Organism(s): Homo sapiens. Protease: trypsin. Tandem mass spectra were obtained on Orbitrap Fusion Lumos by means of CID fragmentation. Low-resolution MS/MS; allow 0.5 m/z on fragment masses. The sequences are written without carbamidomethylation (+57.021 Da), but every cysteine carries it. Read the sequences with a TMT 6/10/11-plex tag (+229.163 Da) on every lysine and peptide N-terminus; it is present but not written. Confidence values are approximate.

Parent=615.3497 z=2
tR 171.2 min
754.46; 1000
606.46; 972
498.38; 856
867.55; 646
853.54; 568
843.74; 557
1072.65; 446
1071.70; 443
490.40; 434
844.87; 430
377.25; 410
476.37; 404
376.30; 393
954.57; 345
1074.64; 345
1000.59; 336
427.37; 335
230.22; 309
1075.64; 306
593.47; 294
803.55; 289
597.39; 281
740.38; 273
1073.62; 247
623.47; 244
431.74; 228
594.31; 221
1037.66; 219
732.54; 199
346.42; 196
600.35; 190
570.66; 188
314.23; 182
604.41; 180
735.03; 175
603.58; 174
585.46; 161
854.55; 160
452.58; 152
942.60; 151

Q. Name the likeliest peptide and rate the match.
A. FVFMLSTR (0.98)

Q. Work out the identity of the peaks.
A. b1 at 377.25; y7(2+) at 427.37; y4 or b2 at 476.37; precursor-H2O(2+) at 606.46; b3 at 623.47; y6 at 754.46; y7 at 853.54; y7 M+1 at 854.55; b5 at 867.55; b6 at 954.57; b7-H2O at 1037.66

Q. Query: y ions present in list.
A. y6 and y7.

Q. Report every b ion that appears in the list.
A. b1, b3, b5 and b6.

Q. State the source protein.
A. SWI/SNF-related matrix-associated actin-dependent regulator of chromatin subfamily A member 5 (SMARCA5, O60264), residues 553 to 560.

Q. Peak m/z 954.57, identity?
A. What appears at m/z 954.57 is b6, namely the first 6 residues (FVFMLS), charge 1+.